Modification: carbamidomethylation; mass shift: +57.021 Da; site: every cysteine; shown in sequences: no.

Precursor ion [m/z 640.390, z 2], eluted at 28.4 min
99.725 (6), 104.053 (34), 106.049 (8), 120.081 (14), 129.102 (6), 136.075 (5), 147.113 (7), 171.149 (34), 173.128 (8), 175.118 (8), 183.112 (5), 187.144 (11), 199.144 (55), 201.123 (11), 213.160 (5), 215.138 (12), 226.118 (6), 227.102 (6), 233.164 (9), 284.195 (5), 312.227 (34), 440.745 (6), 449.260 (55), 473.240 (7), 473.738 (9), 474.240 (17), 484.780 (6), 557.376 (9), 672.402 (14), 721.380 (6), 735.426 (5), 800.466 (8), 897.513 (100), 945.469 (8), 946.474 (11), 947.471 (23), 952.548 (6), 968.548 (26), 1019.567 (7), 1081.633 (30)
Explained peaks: {"y8": 897.513, "y8++": 449.260, "b2": 199.144, "b3": 312.227, "a2": 171.149, "y10": 1081.633, "y9": 968.548, "y6": 672.402, "y5": 557.376, "y1": 175.118, "y7": 800.466, "internal PQ": 226.118, "y9++": 484.780, "y8-NH3++": 440.745, "internal VL": 213.160, "internal VLA": 284.195}
Best hit: VVLAPQDLVVAR - confident, 99%
Chemical formula: C58H102N16O16
Calculated monoisotopic mass: 1278.7660 Da
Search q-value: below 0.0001
Protein: Inactive tyrosine-protein kinase 7 (PTK7, A0A8C0QD72)
Organism: Canis lupus
Residues the ladder does not order: L8-A11

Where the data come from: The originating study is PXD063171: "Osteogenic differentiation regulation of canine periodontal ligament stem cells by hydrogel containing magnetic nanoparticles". The biological material was derived from Canis lupus lupus. The sample: material: periodontal ligament stem cells. Proteolysis: trypsin. Spectra from Q Exactive.